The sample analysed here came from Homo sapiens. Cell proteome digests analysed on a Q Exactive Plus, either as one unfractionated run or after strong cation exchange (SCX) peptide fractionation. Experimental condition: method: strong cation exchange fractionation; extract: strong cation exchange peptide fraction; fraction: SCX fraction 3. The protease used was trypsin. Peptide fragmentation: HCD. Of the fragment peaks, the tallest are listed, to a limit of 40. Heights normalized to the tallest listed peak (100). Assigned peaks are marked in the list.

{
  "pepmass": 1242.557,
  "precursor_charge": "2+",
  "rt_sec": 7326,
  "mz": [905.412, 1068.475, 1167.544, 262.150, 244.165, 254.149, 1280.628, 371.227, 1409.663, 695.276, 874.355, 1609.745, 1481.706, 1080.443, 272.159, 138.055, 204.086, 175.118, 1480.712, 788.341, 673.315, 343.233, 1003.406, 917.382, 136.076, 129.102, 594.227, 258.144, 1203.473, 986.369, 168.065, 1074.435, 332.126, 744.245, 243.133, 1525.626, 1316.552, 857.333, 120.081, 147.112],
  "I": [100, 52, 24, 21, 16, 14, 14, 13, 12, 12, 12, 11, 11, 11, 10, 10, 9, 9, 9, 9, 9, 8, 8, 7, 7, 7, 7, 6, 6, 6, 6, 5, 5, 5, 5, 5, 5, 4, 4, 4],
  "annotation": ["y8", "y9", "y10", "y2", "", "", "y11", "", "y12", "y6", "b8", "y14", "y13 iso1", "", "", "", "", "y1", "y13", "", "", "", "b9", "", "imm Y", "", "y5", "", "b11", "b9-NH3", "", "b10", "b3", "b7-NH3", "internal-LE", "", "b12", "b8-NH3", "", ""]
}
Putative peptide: MAEEGENLEAEIVYPITC[Carbamidomethyl]GDSR selected as M+1
How sure: 90%
Not ruled out: -
Chemical formula: C103H163N27O40S2 | Explained intensity: 70% | Backbone bonds with an ion: 12 of 21 | Source protein: Glucocorticoid modulatory element-binding protein 2 (GMEB2, Q9UKD1) | Position in protein: 79-100 | Organism: Homo sapiens | Residues whose order the peaks leave open: M1-E3, E4-L8, P15-I16, C18-D20